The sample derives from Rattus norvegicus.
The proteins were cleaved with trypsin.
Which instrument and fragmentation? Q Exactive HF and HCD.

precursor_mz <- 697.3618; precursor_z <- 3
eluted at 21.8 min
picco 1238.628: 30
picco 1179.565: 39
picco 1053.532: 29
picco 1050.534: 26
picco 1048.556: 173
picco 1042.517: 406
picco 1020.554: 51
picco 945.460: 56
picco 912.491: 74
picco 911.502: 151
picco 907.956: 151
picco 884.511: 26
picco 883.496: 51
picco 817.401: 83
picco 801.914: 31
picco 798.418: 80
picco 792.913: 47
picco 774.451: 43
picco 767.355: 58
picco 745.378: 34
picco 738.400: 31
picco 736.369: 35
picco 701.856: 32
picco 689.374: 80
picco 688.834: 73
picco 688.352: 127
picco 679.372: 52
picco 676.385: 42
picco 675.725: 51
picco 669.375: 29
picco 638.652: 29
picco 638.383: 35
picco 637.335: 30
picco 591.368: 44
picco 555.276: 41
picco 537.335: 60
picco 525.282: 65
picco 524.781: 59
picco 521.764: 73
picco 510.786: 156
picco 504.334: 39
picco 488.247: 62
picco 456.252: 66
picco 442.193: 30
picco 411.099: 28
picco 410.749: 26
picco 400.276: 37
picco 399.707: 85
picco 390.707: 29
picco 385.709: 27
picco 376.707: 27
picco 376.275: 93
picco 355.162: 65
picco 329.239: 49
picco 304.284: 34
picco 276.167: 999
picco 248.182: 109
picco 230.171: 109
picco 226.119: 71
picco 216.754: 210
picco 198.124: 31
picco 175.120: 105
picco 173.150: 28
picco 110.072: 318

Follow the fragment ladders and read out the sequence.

For precursor m/z 697.3618 and charge 3+: neutral mass 2089.064 Da.

In the y series, reading runs from the C-terminus and begins at water plus a proton (19.018):
y1 175.120: +156.102 = R
y2 276.167: +101.047 = T
y4 488.247: +212.080 = a gap, perhaps D + P
y6 688.352: +200.105 = a gap, perhaps L/I + S, or T + V
y7 817.401: +129.049 = E
y8 945.460: +128.059 = Q
y9 1042.517: +97.057 = P
y10 1179.565: +137.048 = H
Gap from the last y ion to MH+: 910.51 = an unresolved gap

b ladder, starting at 1.007 for a proton, read from the N-terminus:
b1 329.239: +328.232 = V with the terminal +229.16
b2 400.276: +71.037 = A
b3 537.335: +137.059 = H
b4 638.383: +101.048 = T
b5 798.418: +160.035 = C(+57.02)
b6 911.502: +113.084 = L/I
b7 1048.556: +137.054 = H

Together the steps give [+229.1629]-VAHTC[+57.0215]LHPQE{200.105}{212.080}TR, with each open stretch written as its mass. L = Leu or Ile.

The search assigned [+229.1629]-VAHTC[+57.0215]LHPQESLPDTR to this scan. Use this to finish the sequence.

200.105: SL, 200.116 by calculation
212.080: PD, 212.080 by calculation
Calculated mass 2089.058 Da; observed 2089.064 Da.

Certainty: very strong, 99%
Ions assigned:
110.07  immonium H
175.12  y1
198.12  int(PQ-CO)
226.12  int(PQ)
230.17  intact tag
276.17  y2
329.24  b1
355.16  int(PQE)
390.71  b5-H2O++
399.71  b5++
400.28  b2
442.19  int(PQES)
456.25  b6++
488.25  y4
521.76  y9++
524.78  b7++
525.28  b7++ isotope
537.34  b3
555.28  int(PQESL)
637.34  b9++
638.38  b4
688.35  y6
701.86  b10++
736.37  b11-H2O++
745.38  b11++
792.91  b12-H2O++
798.42  b5
801.91  b12++
817.40  y7
883.50  a6
907.96  b14++
911.50  b6
945.46  y8
1042.52  y9
1048.56  b7
1179.57  y10